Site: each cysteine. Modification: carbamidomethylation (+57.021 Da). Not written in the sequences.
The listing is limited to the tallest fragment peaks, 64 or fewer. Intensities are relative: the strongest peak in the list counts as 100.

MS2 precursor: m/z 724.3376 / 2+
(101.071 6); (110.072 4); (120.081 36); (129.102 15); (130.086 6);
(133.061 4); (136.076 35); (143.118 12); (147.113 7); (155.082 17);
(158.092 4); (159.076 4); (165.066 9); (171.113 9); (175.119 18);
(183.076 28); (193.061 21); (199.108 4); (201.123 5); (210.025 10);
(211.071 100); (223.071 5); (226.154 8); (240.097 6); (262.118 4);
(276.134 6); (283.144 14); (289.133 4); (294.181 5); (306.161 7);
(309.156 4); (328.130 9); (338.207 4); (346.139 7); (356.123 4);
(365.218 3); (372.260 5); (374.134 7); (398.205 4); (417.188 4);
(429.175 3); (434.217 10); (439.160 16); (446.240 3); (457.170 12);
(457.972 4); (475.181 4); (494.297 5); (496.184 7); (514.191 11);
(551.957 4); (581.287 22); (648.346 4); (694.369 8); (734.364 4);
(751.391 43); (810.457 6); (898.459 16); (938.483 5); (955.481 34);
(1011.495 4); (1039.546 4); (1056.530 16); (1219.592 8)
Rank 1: (ac)-EGYTGFGLFQMR, 99%
Modified residues: acetylation on the N-terminus; Calculated monoisotopic mass: 1446.6602 Da; Bond coverage: 10 of 11; Source protein: Lysozyme-like protein 4 (LYZL4, Q96KX0); Species: Homo sapiens; Order not shown by the fragments: E1-G2
Identified fragments: y1+ = 175.12, y2+ = 306.16, y3+ = 434.22, y4+ = 581.29, y5+ = 694.37, y6+ = 751.39, y7+ = 898.46, y8+ = 955.48, y9+ = 1056.53, y10+ = 1219.59, y1-NH3+ = 158.09, y2-NH3+ = 289.13, y3-NH3+ = 417.19, y6-NH3+ = 734.36, b2-H2O+ = 211.07, b3-H2O+ = 374.13, b4-H2O+ = 475.18, internal-GL-CO = 143.12, internal-TG = 159.08, internal-GL = 171.11, internal-GFG = 262.12, internal-FQ = 276.13, internal-GLFQ = 446.24, immonium Q = 101.07, immonium F = 120.08, immonium Y = 136.08

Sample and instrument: Source organism: Homo sapiens. Sample conditions: material: ejaculated spermatozoa. Cleavage enzyme: trypsin. Dissociation method: HCD.